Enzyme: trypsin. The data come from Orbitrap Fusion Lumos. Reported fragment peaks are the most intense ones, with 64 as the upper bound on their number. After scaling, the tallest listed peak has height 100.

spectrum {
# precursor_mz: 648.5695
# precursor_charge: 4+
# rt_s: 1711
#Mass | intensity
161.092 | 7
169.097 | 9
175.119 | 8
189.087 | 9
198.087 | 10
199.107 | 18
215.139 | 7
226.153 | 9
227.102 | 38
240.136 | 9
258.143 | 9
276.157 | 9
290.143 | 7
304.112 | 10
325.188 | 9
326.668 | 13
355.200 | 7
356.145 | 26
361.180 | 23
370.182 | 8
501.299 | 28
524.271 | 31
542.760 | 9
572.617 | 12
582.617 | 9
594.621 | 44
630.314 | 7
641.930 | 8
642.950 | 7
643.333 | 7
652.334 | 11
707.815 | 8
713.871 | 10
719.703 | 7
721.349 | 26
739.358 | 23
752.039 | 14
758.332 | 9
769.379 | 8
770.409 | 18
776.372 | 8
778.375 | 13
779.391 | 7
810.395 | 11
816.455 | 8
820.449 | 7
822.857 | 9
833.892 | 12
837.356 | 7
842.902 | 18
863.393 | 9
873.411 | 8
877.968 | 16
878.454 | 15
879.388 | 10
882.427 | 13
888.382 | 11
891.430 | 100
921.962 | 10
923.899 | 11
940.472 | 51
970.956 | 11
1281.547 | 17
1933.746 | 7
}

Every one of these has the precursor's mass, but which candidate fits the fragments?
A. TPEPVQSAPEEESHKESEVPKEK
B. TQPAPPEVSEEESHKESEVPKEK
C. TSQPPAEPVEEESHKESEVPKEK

A

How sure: 98%
Peak annotations:
  169.097 internal-AP
  199.107 b2
  226.153 internal-PK
  227.102 internal-PE
  258.143 y2-H2O
  276.157 y2
  325.188 internal-PVQ
  355.200 internal-PKE
  356.145 internal-PEE
  501.299 y4
  524.271 b5
  594.621 y15³⁺
  652.334 b6
  713.871 y12²⁺
  721.349 b7-H2O
  739.358 b7
  769.379 y13-H2O²⁺
  778.375 y13²⁺
  810.395 b8
  816.455 y7
  833.892 y14-H2O²⁺
  842.902 y14²⁺
  879.388 b16-H2O²⁺
  882.427 y15-H2O²⁺
  891.430 y15²⁺